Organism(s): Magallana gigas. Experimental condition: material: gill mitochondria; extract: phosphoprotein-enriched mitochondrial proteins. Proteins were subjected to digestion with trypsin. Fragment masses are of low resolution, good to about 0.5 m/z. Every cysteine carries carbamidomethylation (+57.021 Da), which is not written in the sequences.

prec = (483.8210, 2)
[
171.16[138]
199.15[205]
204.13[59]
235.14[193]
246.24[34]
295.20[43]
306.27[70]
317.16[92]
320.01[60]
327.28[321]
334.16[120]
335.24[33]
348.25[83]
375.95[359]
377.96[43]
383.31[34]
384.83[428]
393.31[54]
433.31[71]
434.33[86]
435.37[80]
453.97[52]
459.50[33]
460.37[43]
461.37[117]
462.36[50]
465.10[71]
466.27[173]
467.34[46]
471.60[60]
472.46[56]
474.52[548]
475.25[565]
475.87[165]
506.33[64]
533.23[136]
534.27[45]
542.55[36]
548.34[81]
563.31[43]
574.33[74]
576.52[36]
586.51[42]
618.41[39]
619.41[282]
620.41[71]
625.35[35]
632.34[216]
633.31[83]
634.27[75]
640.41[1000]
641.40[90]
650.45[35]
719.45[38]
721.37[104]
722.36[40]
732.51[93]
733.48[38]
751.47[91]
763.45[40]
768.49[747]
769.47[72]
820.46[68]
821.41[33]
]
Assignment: VVQPLLLGK (confidence 99%)
Mods: none
Elemental formula: C46H83N11O11
Calculated mass: 965.6274 Da
Share of listed intensity explained: 52%
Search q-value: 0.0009
Taxon: Magallana gigas
Precursor neutral mass: 965.627 Da
Residues the ladder does not order: P4-L6
Fragment assignments: 640.41 y6 | 768.49 y7 | 475.25 precursor-H2O^2 | 384.83 y7^2 | 327.28 b3 | 632.34 b6-H2O | 199.15 b2 | 171.16 a2 | 317.16 y3 | 751.47 y7-NH3 | 641.40 y6 iso1 | 434.33 y8^2 | 633.31 b6-H2O iso1 | 769.47 y7 iso1 | 820.46 b8 | 204.13 y2 | 763.45 b7 | 650.45 b6 | 821.41 b8 iso1